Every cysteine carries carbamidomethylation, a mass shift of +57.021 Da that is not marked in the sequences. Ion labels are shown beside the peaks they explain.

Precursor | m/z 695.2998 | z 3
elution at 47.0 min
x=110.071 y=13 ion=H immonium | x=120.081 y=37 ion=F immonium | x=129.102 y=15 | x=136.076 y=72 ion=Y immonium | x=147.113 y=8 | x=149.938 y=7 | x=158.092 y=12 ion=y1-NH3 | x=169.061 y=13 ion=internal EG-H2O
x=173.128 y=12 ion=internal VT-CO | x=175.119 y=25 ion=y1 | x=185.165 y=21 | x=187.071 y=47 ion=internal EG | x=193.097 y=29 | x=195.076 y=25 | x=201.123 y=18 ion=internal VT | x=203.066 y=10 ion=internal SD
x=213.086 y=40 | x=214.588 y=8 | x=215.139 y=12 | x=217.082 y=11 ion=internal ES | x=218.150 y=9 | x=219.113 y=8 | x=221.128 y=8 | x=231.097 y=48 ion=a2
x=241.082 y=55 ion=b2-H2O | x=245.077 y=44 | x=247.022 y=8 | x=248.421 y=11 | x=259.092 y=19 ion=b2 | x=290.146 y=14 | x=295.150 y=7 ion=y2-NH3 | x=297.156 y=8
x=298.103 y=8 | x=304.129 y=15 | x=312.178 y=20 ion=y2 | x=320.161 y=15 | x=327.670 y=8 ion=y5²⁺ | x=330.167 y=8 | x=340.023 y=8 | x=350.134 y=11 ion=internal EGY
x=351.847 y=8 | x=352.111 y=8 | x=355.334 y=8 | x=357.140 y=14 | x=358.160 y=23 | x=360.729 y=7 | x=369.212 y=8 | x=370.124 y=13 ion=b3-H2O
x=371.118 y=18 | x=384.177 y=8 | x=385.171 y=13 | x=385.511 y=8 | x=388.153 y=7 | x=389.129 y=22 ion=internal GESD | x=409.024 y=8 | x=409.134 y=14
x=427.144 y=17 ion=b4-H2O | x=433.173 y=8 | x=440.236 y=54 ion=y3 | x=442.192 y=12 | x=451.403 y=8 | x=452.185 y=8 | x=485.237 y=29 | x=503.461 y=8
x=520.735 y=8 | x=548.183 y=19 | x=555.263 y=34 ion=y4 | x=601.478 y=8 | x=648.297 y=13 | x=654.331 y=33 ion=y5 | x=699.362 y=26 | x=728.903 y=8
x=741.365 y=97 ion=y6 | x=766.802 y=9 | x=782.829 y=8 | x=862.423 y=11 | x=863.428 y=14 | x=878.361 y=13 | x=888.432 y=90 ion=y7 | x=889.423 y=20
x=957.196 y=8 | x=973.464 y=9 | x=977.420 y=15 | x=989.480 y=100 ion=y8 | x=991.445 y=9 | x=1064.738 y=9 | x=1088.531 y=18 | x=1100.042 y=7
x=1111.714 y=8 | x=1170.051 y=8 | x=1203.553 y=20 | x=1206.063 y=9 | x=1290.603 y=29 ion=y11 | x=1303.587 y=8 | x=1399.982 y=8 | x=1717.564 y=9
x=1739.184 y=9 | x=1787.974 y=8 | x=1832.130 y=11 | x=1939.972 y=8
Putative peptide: EEEGYGESDVTFSVN(+0.98)QHR
Est. probability: 0.95
Mods: deamidation on N15
Explained intensity: 51%
Bond coverage: 10 of 17
Precursor neutral mass: 2082.878 Da

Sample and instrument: Origin (species): Homo sapiens. Conditions of this sample: clinical group: histologically normal; time: adult; material: prostate; extract: basic reversed-phase peptide fractionation; method: basic reversed-phase fractionation, LTQ Orbitrap Elite; fraction: 17. The peptides result from digestion with trypsin. Fragmentation type: HCD.